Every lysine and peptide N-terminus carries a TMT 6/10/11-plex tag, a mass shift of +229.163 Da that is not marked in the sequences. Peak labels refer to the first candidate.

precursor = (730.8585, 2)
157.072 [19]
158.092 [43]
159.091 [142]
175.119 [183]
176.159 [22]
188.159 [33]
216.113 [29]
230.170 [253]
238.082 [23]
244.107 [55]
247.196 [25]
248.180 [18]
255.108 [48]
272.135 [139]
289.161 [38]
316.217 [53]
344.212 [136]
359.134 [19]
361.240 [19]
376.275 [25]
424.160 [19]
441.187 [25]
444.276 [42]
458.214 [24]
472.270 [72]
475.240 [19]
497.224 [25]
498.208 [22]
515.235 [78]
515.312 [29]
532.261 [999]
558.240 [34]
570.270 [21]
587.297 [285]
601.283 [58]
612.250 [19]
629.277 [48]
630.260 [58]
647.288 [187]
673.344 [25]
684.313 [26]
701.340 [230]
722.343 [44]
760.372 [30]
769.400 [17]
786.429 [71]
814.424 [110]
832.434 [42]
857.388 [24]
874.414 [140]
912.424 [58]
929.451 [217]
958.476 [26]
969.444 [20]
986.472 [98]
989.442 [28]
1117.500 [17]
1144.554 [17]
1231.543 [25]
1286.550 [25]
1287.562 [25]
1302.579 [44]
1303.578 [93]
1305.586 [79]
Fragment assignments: 175.12: y1 | 289.16: y2 | 475.24: y3 | 532.26: y4 | 647.29: y5 | 760.37: y6 | 874.41: y7 | 989.44: y8 | 1117.50: y9 | 344.21: b1 | 472.27: b2 | 587.30: b3 | 701.34: b4 | 814.42: b5 | 929.45: b6 | 986.47: b7 | 158.09: y1-NH3 | 272.14: y2-NH3 | 458.21: y3-NH3 | 515.24: y4-NH3 | 629.28: y5-H2O | 630.26: y5-NH3 | 857.39: y7-NH3 | 570.27: b3-NH3 | 684.31: b4-NH3 | 912.42: b6-NH3 | 969.44: b7-NH3 | 316.22: a1 | 444.28: a2 | 673.34: a4 | 786.43: a5 | 958.48: a7 | 722.34: parent-NH3++ | 216.11: internal-GW-CO | 244.11: internal-GW | 359.13: internal-DGW | 159.09: immonium W | 230.17: tag ion
Interpretation: NQDNLDGWNR
Confidence in the match: 99%
Molecular formula: C58[13C]4H94N19[15N]O21
Theoretical neutral mass: 1459.7007 Da
Precursor mass error: +1.2 ppm
Intensity explained: 83%
Cleavages seen: 9 of 9
Measured neutral mass: 1459.702 Da
Residues whose order the peaks leave open: none

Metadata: The origin of the sample is Drosophila melanogaster. Recorded for this sample: run type: fraction series; strain: w1118; material: thorax (skeletal muscle), male; mixed conditions: age 1 week and 8 weeks; fraction: 1. The digestion used trypsin. The instrument in this experiment was Orbitrap Fusion; ions were fragmented by HCD.